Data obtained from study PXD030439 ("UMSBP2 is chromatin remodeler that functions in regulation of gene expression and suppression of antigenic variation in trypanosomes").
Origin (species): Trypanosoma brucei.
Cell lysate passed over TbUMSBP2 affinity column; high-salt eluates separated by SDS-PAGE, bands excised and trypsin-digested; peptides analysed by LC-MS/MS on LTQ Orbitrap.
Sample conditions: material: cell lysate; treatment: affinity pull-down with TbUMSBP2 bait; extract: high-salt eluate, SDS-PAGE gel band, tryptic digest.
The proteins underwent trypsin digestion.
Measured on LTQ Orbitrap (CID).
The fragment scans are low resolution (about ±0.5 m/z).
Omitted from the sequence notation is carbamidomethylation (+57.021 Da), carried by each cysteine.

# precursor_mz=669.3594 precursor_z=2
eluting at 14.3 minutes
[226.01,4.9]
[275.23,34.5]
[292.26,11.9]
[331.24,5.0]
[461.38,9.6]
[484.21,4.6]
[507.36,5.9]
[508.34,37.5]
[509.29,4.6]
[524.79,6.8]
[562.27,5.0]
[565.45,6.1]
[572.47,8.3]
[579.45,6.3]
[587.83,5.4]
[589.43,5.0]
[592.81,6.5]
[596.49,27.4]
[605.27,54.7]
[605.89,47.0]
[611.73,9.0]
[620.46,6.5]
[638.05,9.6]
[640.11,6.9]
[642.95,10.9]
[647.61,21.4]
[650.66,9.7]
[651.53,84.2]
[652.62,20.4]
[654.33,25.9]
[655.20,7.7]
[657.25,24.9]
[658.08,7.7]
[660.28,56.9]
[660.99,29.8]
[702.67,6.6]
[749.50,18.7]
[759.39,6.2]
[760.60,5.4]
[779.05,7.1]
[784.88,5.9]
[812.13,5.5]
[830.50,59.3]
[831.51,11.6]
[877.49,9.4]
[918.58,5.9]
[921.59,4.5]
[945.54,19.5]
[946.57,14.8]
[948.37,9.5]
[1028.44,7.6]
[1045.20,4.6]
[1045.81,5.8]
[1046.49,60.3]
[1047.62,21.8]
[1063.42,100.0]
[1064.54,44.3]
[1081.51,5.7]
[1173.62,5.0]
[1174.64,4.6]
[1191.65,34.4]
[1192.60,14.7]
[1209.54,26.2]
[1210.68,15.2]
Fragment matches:
275.23 → y2
292.26 → b2
461.38 → y4
508.34 → b4
509.29 → b4 13C
562.27 → b5-NH3
572.47 → y5-NH3
579.45 → b5
589.43 → y5
596.49 → b11++ or y11-H2O++
605.27 → y11++
660.28 → parent-H2O++
749.50 → b7
759.39 → y7
830.50 → y8
831.51 → y8 13C
877.49 → b8
945.54 → y9
946.57 → y9 13C
948.37 → b9
1028.44 → y10-H2O
1046.49 → y10
1047.62 → y10 13C
1063.42 → b10
1064.54 → b10 13C
1173.62 → b11-H2O
1191.65 → b11
1192.60 → b11 13C
1209.54 → y11
1210.68 → y11 13C
Leading candidate: KYTDAAVQADKK
Confidence in the match: 0.98
Monoisotopic mass: 1336.6987 Da
Precursor mass error: +4.2 ppm
Explained intensity: 63%
Bonds covered: 10 of 11
Protein: Glucose-regulated protein 78, putative (Tb11.02.5450, Q384Q5)
Location: 105-116
Species: Trypanosoma brucei
Observed mass: 1336.704 Da
Stretches of unproven order: A6-V7